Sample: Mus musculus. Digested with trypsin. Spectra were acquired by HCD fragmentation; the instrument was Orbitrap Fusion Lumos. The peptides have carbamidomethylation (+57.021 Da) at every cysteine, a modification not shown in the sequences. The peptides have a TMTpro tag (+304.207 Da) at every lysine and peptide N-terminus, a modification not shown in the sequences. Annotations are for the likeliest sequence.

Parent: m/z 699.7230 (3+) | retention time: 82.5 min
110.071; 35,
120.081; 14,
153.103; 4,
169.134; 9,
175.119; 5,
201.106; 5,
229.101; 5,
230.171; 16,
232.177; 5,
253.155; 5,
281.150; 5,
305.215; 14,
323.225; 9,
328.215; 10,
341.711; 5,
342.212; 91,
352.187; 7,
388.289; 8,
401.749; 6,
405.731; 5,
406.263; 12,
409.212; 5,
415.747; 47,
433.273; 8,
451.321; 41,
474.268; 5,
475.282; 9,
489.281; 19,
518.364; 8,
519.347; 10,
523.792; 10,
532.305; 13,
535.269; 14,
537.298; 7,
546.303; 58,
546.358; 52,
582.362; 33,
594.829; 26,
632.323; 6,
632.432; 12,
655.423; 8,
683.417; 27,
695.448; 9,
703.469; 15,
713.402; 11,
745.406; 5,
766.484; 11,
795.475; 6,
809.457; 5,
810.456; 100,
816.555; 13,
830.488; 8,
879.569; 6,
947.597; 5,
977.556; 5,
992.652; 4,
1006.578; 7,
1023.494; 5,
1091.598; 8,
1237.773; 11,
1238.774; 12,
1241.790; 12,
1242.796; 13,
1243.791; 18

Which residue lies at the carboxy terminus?
K, that is, lysine.

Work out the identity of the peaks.
y1 +K (451.321), y2 +M (582.362), y3 +M (713.402), y4 +P (810.456), y4^2+ (405.731), y6 +PV (1006.578), b2 +AG (433.273), b3 +L (546.358), b4 +H (683.417), b4^2+ (342.212), b5 +F (830.488), b5^2+ (415.747), b6 +F (977.556), b6^2+ (489.281), b7 +N (1091.598), b7^2+ (546.303), b8^2+ +P (594.829), b7-18^2+ (537.298), a3 (518.364), a4 (655.423), PM-28 internal (201.106), PM internal (229.101), Imm-H (110.071), Imm-F (120.081), whole tag (305.215)

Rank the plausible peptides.
AGLHFFNPVPMMK
Probability: 90%